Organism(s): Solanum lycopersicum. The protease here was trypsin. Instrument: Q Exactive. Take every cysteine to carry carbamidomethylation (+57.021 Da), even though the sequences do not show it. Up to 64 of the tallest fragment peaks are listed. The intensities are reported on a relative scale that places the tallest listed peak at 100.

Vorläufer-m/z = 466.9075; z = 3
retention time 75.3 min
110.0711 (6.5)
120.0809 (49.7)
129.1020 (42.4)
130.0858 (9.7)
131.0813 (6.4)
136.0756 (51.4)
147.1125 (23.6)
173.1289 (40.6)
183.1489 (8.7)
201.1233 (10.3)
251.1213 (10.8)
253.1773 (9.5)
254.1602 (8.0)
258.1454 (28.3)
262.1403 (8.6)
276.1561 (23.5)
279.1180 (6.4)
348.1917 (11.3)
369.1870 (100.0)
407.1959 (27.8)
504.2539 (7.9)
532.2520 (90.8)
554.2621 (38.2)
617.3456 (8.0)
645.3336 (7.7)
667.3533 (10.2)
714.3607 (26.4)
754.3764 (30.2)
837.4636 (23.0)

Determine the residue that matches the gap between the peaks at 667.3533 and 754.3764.
The separation is 87.0231, consistent with serine (S) at residue mass 87.0320.

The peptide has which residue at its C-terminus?
Lysine [K].

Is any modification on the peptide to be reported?
No modification to report.

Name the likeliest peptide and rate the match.
RPDYISIFMEK, firm, 99%

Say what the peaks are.
* 369.19 = b3
* 532.25 = b4
* 136.08 = imm Y
* 120.08 = imm F
* 129.10 = y1-H2O
* 173.13 = IS-CO internal
* 554.26 = y4
* 754.38 = y6
* 258.15 = y2-H2O
* 407.20 = y3
* 714.36 = b6-H2O
* 147.11 = y1
* 276.16 = y2
* 348.19 = SIF internal
* 251.12 = FM-CO internal
* 201.12 = IS internal
* 667.35 = y5
* 130.09 = y1-NH3
* 254.16 = b2
* 504.25 = a4
* 645.33 = b5
* 279.12 = FM internal

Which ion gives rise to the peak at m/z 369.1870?
m/z 369.1870, ion b3, the first 3 residues (RPD), charge 1+.

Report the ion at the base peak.
The ion b3 gives the peak at m/z 369.1870; it corresponds to the first 3 residues (RPD), charge 1+.